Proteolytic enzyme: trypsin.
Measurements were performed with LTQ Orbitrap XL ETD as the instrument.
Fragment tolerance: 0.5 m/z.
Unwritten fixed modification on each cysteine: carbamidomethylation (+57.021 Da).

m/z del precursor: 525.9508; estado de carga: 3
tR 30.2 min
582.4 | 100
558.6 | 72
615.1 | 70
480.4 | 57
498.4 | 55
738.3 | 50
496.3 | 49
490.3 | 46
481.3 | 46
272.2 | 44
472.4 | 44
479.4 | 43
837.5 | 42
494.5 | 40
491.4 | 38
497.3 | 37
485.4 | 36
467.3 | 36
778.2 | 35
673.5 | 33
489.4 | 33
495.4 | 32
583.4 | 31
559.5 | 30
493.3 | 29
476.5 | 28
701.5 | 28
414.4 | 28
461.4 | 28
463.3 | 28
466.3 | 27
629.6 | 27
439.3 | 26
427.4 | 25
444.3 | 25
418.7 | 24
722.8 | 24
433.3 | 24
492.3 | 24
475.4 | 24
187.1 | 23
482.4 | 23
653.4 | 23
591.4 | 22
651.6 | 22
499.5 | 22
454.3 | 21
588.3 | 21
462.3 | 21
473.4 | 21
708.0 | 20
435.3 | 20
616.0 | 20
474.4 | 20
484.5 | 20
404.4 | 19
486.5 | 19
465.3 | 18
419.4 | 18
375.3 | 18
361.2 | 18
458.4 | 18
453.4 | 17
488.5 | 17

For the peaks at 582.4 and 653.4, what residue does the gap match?
The difference is 71.0, which corresponds to alanine (A), residue mass 71.0.

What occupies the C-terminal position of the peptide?
K (lysine).

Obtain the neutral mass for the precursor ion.
First m/z − 1.00728, then × 3: 1574.831 Da.

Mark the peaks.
[(485.4, "y4"), (582.4, "y5 +P"), (653.4, "y6 +A"), (414.4, "y8 2+ +SS"), (673.5, "y13 2+"), (738.3, "y14 2+ +E"), (375.3, "b7 2+"), (418.7, "b8 2+ +S"), (651.6, "b13 2+"), (467.3, "y4-H2O"), (583.4, "y5 13C")]

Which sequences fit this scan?
TEKGDAFSSAPPLKK, firm

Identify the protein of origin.
Uncharacterized protein (ECC02_007361, A0A7J6XYN5), residues 496 to 510; it is shared, with other genes numbering 2.

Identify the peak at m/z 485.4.
m/z 485.4 is labelled y4, which refers to the last 4 residues (PLKK), charge 1+.

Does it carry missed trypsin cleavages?
2 altogether: after K3 and K14.

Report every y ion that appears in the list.
y4, y5, y6, y8, y13 and y14.